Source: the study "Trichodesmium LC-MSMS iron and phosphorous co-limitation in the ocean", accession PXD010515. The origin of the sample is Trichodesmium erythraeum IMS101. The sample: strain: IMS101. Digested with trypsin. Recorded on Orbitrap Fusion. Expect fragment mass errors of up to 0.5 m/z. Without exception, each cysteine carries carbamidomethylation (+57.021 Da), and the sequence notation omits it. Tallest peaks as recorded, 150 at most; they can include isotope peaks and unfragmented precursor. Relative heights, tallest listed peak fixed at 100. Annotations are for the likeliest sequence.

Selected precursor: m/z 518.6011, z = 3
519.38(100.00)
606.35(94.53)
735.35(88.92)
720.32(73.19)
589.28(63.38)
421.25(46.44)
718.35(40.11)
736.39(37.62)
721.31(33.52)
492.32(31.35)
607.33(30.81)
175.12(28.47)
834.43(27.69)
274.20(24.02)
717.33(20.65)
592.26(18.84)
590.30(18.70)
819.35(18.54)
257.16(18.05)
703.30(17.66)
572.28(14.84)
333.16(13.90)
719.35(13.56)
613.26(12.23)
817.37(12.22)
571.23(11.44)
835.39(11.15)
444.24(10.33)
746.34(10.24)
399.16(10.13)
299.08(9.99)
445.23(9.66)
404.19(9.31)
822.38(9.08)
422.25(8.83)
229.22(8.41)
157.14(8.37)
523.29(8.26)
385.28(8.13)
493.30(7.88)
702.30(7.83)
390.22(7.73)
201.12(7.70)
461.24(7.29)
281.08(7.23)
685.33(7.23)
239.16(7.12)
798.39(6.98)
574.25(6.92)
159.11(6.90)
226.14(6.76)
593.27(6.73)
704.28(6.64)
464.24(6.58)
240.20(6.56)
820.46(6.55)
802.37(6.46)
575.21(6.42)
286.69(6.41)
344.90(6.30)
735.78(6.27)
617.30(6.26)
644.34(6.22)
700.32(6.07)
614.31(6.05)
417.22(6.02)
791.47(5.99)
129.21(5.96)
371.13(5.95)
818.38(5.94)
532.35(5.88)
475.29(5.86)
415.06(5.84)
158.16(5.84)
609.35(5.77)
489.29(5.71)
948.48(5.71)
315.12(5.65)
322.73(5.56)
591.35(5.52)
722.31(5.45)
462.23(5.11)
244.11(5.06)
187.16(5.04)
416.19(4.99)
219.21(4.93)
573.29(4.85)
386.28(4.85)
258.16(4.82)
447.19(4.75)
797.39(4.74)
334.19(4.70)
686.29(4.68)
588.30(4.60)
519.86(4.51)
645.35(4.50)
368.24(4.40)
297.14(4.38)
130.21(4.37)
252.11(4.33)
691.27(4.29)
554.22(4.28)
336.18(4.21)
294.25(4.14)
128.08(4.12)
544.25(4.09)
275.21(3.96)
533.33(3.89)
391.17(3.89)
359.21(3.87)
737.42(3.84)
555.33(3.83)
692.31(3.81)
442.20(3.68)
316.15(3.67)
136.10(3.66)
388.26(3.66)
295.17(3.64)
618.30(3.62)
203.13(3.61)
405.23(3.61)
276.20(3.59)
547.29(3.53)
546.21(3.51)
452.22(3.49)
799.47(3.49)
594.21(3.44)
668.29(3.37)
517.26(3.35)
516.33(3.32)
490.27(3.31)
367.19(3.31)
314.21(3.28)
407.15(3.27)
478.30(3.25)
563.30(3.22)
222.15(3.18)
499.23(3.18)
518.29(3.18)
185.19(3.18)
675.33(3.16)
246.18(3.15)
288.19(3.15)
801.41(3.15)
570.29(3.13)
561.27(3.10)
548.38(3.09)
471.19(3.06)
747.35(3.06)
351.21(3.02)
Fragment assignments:
- 157.14: y1-H2O+
- 175.12: y1+
- 229.22: a2+
- 257.16: b2+
- 274.20: y2+
- 385.28: b3+
- 404.19: y3-NH3+
- 405.23: y3-NH3+ iso1
- 421.25: y3+
- 422.25: y3+ iso1
- 492.32: y4+
- 493.30: y4+ iso1
- 571.23: b5-H2O+
- 572.28: b5-NH3+
- 573.29: b5-NH3+ iso1
- 589.28: b5+
- 590.30: b5+ iso1
- 606.35: y5+
- 607.33: y5+ iso1
- 702.30: b6-H2O+
- 703.30: b6-NH3+
- 704.28: b6-NH3+ iso1
- 717.33: y6-H2O+
- 720.32: b6+
- 721.31: b6+ iso1
- 735.35: y6+
- 817.37: y7-NH3+
- 818.38: y7-NH3+ iso1
- 819.35: b7+
- 820.46: b7+ iso1
- 834.43: y7+
- 835.39: y7+ iso1
Top candidate: KQQFGMVENAFVR (0.99)
Modifications: none
Calculated monoisotopic mass: 1552.7820 Da
Precursor mass error: -0.4 ppm
Explained intensity: 49%
Bonds covered: 10 of 12
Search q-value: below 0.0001
Protein: Stress protein (Tery_5053, Q10UW4)
Protein positions: 128-140
Species: Trichodesmium erythraeum
Observed mass: 1552.781 Da